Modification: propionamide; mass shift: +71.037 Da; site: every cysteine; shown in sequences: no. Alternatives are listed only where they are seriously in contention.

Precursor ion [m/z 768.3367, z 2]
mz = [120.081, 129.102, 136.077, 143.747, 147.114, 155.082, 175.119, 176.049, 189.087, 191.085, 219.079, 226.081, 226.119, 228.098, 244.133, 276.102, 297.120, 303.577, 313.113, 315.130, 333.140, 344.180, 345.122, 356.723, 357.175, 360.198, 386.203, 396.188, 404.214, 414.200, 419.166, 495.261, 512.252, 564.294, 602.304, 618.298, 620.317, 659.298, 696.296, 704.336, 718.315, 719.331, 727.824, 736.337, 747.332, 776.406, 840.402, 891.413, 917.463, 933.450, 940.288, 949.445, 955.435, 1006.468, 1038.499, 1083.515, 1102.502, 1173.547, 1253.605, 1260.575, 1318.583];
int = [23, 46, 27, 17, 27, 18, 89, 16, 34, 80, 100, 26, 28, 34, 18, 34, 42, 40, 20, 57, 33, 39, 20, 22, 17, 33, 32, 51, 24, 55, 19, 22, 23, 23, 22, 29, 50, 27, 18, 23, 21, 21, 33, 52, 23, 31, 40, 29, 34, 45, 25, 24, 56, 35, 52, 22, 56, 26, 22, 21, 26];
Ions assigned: 175.119 [y1]; 564.294 [y4]; 840.402 [y6]; 955.435 [y7]; 1102.502 [y8]; 1173.547 [y9]; 1260.575 [y10]; 659.298 [y11^2]; 219.079 [b2]; 276.102 [b3]; 776.406 [y6-CH4SO]; 1038.499 [y8-CH4SO]; 155.082 [b2-CH4SO]; 345.122 [b4-H2O]; 191.085 [a2]; 736.337 [p-CH4SO^2]; 120.081 [imm F]
Peptide candidates:
- M(ox)AGSAFDFENM(ox)KR (99%)
Modifications: oxidation on M1 and oxidation on M11 | Molecular formula: C64H98N18O22S2 | Calculated monoisotopic mass: 1534.6544 Da | Error: +2.9 ppm | Explained intensity: 36% | Backbone bonds with an ion: 8 of 12 | From protein: Rab GDP dissociation inhibitor alpha (GDI1, P21856) | Stretches of unproven order: M1-A2, F8-E9, N10-K12

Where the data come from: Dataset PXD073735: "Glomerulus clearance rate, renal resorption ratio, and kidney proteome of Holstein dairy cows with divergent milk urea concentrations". Organism: Bos taurus. Experimental condition: strain: German Holstein; material: kidney cortex and medulla; medium: total mixed ration, 15% crude protein. Digestion was done with trypsin. The spectra were recorded on Q Exactive HF.